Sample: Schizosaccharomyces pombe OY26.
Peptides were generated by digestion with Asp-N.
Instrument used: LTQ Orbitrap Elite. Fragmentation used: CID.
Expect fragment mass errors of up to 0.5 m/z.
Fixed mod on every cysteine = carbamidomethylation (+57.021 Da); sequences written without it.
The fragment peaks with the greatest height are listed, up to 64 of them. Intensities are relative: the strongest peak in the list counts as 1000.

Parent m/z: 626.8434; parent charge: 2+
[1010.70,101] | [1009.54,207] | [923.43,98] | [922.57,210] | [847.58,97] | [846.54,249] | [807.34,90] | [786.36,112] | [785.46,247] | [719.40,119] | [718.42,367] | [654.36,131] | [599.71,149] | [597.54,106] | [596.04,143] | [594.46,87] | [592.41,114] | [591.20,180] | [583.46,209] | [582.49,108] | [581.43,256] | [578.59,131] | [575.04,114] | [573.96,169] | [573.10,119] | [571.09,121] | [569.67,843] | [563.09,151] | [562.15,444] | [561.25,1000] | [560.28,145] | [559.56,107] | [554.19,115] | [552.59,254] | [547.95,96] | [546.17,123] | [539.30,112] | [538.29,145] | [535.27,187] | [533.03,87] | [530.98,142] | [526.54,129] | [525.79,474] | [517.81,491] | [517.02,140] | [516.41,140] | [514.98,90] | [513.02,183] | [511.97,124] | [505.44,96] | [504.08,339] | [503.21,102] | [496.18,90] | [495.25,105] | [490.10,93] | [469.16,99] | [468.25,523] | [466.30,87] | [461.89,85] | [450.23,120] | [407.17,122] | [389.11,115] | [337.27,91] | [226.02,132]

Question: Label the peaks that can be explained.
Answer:
389.11	b3-H2O
407.17	b3
468.25	y5
469.16	y5 iso1
505.44	y9++
525.79	b9++
535.27	b4
561.25	b10++
569.67	y10++
581.43	y6
582.49	y6 iso1
654.36	b5-H2O
718.42	y7
719.40	y7 iso1
785.46	b6
786.36	b6 iso1
846.54	y8
847.58	y8 iso1
922.57	b7
923.43	b7 iso1
1009.54	y9
1010.70	y9 iso1

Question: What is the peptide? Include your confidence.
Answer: DKYKHIHGAAL
Est. probability: 99%

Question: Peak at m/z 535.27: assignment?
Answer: You are looking at b4 at m/z 535.27, which corresponds to the first 4 residues (DKYK), charge 1+.

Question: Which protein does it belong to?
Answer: Uricase (SPCC1223.09, O74409), residues 93 to 103.